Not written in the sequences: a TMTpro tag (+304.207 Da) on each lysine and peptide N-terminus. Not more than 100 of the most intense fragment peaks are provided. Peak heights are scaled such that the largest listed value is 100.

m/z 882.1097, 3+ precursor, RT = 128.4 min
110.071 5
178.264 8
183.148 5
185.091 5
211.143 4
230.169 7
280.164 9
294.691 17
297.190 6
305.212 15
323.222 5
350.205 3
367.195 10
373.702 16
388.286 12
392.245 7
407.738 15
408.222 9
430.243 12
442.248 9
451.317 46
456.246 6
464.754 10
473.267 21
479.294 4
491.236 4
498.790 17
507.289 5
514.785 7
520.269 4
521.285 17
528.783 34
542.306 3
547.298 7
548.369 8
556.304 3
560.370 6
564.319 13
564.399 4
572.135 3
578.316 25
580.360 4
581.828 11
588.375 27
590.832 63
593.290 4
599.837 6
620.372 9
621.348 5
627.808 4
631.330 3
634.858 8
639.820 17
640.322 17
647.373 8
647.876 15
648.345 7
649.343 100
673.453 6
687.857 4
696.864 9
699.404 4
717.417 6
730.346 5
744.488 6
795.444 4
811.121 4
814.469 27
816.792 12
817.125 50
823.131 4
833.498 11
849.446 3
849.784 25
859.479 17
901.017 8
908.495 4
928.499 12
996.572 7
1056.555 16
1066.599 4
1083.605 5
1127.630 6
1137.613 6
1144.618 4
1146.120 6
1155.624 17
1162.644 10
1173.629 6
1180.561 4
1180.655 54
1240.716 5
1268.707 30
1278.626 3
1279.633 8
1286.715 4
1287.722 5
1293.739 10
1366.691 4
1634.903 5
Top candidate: SEQPLS[+79.9663]QVLPSLS[+79.9663]PEHK, probability 0.99
Precursor mass error: -5.1 ppm; Matched intensity: 53%; Cleavages seen: 10 of 16; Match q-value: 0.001; Order not shown by the fragments: P4-L5, S6-L9, P10-L12
Assigned peaks:
mz,ion
451.317,y1+
588.375,y2+
294.691,y2++
717.417,y3+
814.469,y4+
407.738,y4++
491.236,y5++
1278.626,y8+
639.820,y8++
392.245,b1+
521.285,b2+
649.343,b3+
859.479,b5+
1366.691,b9+
699.404,y3-H2O+
350.205,y3-H2O++
442.248,y5-H3PO4++
996.572,y6-H3PO4+
498.790,y6-H3PO4++
1083.605,y7-H3PO4+
542.306,y7-H3PO4++
1180.655,y8-H3PO4+
590.832,y8-H3PO4++
1293.739,y9-H3PO4+
647.373,y9-H3PO4++
631.330,b3-H2O+
928.499,b6-H3PO4+
1056.555,b7-H3PO4+
1155.624,b8-H3PO4+
1268.707,b9-H3PO4+
621.348,a3+
849.446,precursor-H3PO4+++
183.148,int PL-CO
185.091,int PS
211.143,int PL
110.071,imm. H
305.212,cleaved tag
640.322,y8++ isotope

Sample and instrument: Sample conditions: fraction: 7. Enzyme: trypsin. Method used for fragmentation: HCD.